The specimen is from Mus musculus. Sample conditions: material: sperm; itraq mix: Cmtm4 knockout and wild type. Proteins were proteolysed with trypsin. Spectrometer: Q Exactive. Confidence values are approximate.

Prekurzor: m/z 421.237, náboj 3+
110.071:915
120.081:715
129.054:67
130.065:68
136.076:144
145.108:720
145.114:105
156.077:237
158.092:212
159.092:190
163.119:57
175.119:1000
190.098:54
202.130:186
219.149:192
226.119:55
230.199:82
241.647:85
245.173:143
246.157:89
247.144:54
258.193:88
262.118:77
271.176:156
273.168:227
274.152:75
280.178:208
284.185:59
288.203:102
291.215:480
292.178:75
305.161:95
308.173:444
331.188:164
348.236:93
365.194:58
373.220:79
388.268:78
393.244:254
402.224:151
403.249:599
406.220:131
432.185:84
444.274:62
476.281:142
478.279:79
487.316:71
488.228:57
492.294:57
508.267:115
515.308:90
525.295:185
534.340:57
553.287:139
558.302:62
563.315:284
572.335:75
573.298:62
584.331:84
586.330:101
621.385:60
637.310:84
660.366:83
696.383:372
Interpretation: (+144.10)-WALSPSSTLR
Probability: 99%
Chemical formula: C54[13C]3H92N15[15N]O16
Calculated monoisotopic mass: 1260.6948 Da
Cleavages seen: 8 of 9
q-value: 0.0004
From protein: Protein-arginine deiminase type-2 (Padi2, Q08642)
Precursor neutral mass: 1260.689 Da
Residues whose order the peaks leave open: S7-T8
Peak labels:
- intact tag, 145.108
- y1-NH3, 158.092
- W immonium, 159.092
- y1, 175.119
- y2-NH3, 271.176
- y2, 288.203
- b1, 331.188
- y7-H2O++, 365.194
- b2, 402.224
- y4, 476.281
- a3, 487.316
- b3, 515.308
- y5, 563.315
- b4-H2O, 584.331
- y6, 660.366